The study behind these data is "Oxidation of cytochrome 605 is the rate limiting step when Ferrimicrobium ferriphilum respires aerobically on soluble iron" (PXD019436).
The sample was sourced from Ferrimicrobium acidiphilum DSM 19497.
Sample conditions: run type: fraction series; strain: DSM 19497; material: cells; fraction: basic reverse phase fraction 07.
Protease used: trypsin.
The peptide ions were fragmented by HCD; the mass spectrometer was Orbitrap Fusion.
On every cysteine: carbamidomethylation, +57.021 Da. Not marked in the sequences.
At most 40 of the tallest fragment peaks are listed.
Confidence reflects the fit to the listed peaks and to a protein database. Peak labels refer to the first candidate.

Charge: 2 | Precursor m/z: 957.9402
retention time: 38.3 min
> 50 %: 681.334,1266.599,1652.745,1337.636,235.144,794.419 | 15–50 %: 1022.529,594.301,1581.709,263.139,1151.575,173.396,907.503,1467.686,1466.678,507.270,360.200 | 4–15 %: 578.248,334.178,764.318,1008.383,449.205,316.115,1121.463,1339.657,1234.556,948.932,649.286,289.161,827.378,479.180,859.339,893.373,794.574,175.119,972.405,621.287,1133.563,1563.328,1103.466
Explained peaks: 175.119 = y1 +R; 289.161 = y2 +N; 360.200 = y3 +A; 507.270 = y4 +F; 594.301 = y5 +S; 681.334 = y6 +S; 794.419 = y7 +L; 907.503 = y8 +L; 1022.529 = y9 +D; 1151.575 = y10 +E; 1266.599 = y11 +D; 1337.636 = y12 +A; 1466.678 = y13 +E; 1581.709 = y14 +D; 1652.745 = y15 +A; 263.139 = b2 +YV; 334.178 = b3 +A; 449.205 = b4 +D; 578.248 = b5 +E; 649.286 = b6 +A; 764.318 = b7 +D; 1008.383 = b9 +ED; 1121.463 = b10 +L; 1234.556 = b11 +L; 1133.563 = y10-H2O; 1103.466 = b10-H2O; 235.144 = a2; 621.287 = a6; 948.932 = prec-H2O^2; 316.115 = internal ADE; 1467.686 = y13 isotope
Proposed sequence: YVADEADEDLLSSFANR (99%)
PTMs: none | Intensity explained: 91% | Protein match: Sensor protein KdpD (kdpD2, A0A0D8FTI1) | Species: Ferrimicrobium acidiphilum | Precursor neutral mass: 1913.866 Da | Order not shown by the fragments: Y1-V2